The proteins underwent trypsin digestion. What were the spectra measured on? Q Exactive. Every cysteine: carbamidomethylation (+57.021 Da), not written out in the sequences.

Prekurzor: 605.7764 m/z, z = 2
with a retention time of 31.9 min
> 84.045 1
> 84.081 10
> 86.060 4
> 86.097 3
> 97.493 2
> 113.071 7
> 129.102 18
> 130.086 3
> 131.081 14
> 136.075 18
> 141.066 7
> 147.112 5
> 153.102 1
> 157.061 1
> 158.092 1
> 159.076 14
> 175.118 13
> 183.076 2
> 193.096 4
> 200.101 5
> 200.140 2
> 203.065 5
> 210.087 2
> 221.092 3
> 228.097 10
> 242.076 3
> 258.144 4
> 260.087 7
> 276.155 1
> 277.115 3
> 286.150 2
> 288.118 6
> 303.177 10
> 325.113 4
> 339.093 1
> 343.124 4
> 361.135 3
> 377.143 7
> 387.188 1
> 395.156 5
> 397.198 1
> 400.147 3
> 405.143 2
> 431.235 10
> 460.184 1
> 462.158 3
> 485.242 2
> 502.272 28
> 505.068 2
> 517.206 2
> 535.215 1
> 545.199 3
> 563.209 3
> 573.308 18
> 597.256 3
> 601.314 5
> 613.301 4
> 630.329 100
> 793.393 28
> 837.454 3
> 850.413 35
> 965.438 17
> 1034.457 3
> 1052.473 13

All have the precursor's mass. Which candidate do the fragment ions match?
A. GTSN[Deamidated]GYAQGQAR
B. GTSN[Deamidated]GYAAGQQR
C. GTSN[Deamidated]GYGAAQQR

GTSN[Deamidated]GYGAAQQR, choice C.

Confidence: 99%
Fragment assignments:
84.045,Imm-Q-NH3
131.081,a2
136.075,Imm-Y
141.066,b2-H2O
158.092,y1-NH3
159.076,b2
175.118,y1
193.096,int GY-CO
200.101,int AQ
203.065,int SN[Deamidated]
221.092,int GY
228.097,b3-H2O
242.076,int SN[Deamidated]G-H2O
260.087,int SN[Deamidated]G
286.150,y2-NH3
303.177,y2
343.124,b4-H2O
361.135,b4
397.198,y7^2
400.147,b5-H2O
431.235,y3
485.242,y4-NH3
502.272,y4
563.209,b6-H2O
573.308,y5
597.256,precursor-NH3^2
613.301,y6-NH3
630.329,y6
793.393,y7
850.413,y8
965.438,y9
1034.457,y10-H2O
1052.473,y10